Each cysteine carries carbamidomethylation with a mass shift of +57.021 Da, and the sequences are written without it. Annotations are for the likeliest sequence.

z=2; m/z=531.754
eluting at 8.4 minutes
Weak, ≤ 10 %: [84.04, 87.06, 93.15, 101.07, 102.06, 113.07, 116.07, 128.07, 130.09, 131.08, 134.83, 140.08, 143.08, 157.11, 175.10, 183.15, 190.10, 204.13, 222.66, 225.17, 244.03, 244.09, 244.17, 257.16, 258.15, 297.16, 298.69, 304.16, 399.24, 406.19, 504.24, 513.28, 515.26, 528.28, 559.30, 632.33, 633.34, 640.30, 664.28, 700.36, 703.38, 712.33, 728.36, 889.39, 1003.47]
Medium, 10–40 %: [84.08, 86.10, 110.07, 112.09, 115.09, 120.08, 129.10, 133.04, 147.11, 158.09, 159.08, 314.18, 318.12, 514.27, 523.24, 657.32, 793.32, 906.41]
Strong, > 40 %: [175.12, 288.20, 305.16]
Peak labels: 175.12 y1, 406.19 y3, 664.28 y5, 793.32 y6, 906.41 y7, 399.24 b3, 528.28 b4, 657.32 b5, 728.36 b6, 157.11 y1-H2O, 158.09 y1-NH3, 318.12 y2-NH3, 640.30 b5-NH3, 700.36 a6, 523.24 precursor-NH3^2, 84.04 immonium E-H2O, 86.10 immonium L/I, 102.06 immonium E, 112.09 immonium R-NH3, 133.04 immonium C(cam)
Best candidate: RLEEEACR
Chance of being right: 0.99
Other candidates: n/a
Formula: C41H71N15O16S; Backbone bonds with an ion: 7 of 7; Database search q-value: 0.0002; Taxon: Homo sapiens; Stretches of unproven order: none

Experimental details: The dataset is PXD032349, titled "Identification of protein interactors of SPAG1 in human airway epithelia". Organism of origin: Homo sapiens. Peptides were generated by digestion with trypsin. The mass spectrometer used was Q Exactive HF, with HCD as the fragmentation method.